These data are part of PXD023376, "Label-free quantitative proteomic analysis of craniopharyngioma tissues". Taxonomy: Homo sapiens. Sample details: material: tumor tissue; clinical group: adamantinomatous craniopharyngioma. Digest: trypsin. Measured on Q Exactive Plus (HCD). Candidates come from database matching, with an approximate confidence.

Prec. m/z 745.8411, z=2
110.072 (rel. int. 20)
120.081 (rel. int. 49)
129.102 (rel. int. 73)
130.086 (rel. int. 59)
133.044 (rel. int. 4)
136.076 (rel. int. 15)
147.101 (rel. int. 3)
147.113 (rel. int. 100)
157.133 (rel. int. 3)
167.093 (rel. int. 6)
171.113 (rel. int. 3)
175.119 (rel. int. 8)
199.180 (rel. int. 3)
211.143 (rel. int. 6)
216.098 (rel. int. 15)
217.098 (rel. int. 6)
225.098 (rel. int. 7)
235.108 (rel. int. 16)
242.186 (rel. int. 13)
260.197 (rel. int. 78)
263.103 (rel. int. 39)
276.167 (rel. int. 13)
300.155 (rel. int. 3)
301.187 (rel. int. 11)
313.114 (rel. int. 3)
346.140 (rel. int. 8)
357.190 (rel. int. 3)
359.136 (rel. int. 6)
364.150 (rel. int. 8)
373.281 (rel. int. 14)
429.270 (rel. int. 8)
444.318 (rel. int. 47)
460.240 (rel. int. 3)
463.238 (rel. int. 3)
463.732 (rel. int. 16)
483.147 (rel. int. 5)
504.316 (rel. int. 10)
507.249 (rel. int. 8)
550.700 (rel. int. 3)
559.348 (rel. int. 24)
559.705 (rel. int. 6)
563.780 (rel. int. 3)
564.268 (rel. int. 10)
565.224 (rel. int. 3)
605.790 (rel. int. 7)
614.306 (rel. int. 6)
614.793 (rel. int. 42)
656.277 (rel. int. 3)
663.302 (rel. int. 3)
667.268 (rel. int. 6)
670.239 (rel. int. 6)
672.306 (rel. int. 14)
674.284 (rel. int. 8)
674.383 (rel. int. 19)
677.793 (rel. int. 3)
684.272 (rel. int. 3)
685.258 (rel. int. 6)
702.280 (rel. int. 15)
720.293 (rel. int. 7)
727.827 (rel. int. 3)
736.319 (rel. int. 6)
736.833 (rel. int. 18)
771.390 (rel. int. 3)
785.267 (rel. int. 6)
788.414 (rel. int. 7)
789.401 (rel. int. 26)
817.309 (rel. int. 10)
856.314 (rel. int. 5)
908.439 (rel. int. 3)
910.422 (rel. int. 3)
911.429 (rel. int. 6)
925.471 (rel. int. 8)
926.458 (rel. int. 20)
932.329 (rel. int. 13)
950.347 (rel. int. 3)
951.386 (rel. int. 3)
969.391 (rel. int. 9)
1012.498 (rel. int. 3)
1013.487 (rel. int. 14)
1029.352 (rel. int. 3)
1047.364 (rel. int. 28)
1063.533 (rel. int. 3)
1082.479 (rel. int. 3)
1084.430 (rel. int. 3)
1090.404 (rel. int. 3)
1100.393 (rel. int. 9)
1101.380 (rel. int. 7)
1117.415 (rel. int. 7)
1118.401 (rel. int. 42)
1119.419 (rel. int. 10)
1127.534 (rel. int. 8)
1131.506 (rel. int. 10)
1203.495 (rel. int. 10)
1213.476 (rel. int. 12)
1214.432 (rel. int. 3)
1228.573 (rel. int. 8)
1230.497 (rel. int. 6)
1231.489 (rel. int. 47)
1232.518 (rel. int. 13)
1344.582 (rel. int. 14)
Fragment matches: 110.072 immonium H, 120.081 immonium F, 129.102 y1-H2O, 130.086 y1-NH3, 147.113 y1, 216.098 int TN, 225.098 int SH, 235.108 a2, 242.186 y2-H2O, 260.197 y2, 263.103 b2, 300.155 int DAL, 346.140 b3-H2O, 364.150 b3, 373.281 y3, 444.318 y4, 463.732 y8(2+), 483.147 int HN(+0.98)DD, 507.249 y9(2+), 550.700 b10-H2O(2+), 559.348 y5, 559.705 b10(2+), 564.268 y10(2+), 565.224 b5, 605.790 y11-H2O(2+), 614.793 y11(2+), 663.302 y12-H2O(2+), 672.306 y12(2+), 674.284 a6, 684.272 b6-H2O, 685.258 b6-NH3, 702.280 b6, 736.833 parent-H2O(2+), 771.390 y7-H2O, 789.401 y7, 817.309 b7, 908.439 y8-H2O, 926.458 y8, 932.329 b8, 1013.487 y9, 1029.352 b9-H2O, 1047.364 b9, 1090.404 a10, 1100.393 b10-H2O, 1101.380 b10-NH3, 1118.401 b10, 1127.534 y10, 1203.495 a11, 1213.476 b11-H2O, 1228.573 y11, 1231.489 b11, 1344.582 b12
Leading candidate: FDTNSHN(+0.98)DDALLK (confidence 0.99)
Chemical formula: C63H95N17O25
Calculated monoisotopic mass: 1489.6685 Da
Mass error: -0.6 ppm
Bonds covered: 12 of 12
Neutral mass: 1489.668 Da
Residues whose order the peaks leave open: none